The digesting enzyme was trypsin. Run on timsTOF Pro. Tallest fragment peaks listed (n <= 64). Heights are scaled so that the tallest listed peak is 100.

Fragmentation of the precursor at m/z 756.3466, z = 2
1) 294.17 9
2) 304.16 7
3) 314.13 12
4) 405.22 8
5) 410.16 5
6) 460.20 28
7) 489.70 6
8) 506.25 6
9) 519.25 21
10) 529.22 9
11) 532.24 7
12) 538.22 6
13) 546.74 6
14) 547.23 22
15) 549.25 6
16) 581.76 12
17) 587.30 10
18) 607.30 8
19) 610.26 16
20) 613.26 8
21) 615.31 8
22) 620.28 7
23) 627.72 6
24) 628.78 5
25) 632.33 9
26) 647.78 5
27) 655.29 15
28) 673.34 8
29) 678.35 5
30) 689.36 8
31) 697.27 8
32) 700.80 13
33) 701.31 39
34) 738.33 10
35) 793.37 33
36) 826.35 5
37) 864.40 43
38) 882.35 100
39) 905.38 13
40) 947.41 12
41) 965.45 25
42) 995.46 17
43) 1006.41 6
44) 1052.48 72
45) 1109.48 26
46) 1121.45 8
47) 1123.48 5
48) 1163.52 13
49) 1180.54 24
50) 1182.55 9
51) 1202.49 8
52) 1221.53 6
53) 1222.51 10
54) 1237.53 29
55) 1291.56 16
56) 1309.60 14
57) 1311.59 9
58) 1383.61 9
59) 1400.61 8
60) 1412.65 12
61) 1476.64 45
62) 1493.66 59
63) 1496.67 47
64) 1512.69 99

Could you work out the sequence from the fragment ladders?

Taking the precursor at m/z 756.3466 with its charge of 2+, we get a neutral mass of 1510.679 Da.

The y series is read from the C-terminus and starts from water plus a proton (19.018):
y? 506.25: +487.23 = an open gap
y? 607.30: +101.05 = T
y? 678.35: +71.05 = A
y? 793.37: +115.02 = D
y? 864.40: +71.03 = A
y? 965.45: +101.05 = T
y? 1052.48: +87.03 = S
y? 1180.54: +128.06 = Q
y? 1309.60: +129.06 = E
From the final y ion to the whole peptide (MH+): 202.09 = a gap that fits A + M, or T + T (order open)

Here is the b series, read from the N-terminus and starting from a proton (1.007):
b? 460.20: +459.19 = an open gap
b? 547.23: +87.03 = S
b? 905.38: +358.15 = an open gap
b? 1006.41: +101.03 = T
b? 1121.45: +115.04 = D
From the final b ion to the full peptide (MH+, water subtracted): 372.23 = an open gap

Result: [gap 202.09]EQSTADATD[gap 372.23], incomplete where a mass is shown.

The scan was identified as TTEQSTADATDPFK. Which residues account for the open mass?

Gap 202.09 -> TT (202.095)
Gap 372.23 -> PFK (372.216)
The whole peptide comes to 1510.679 Da, against 1510.679 measured.

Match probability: 99%
Peak labels: 1052.48 [y10+] | 864.40 [y8+] | 701.31 [b7-H2O+] | 793.37 [y7+] | 460.20 [b4+] | 965.45 [y9+] | 1180.54 [y11+] | 547.23 [b5+] | 1291.56 [y12-H2O+] | 655.29 [y12++] | 1309.60 [y12+] | 1163.52 [y11-NH3+] | 905.38 [b9+] | 314.13 [b3-H2O+] | 581.76 [y11-H2O++] | 529.22 [b5-H2O+] | 1121.45 [b11+] | 607.30 [y5+] | 1006.41 [b10+] | 506.25 [y4+] | 678.35 [y6+]
Looks chimeric with: IYQNLGQDYDER, charge 2, m/z 757.35; its peaks: 304.16 [y2+] | 519.25 [b4+] | 632.33 [b5+] | 689.36 [b6+] | 697.27 [y5+] | 882.35 [y7+] | 1109.48 [y9+] | 1237.53 [y10+]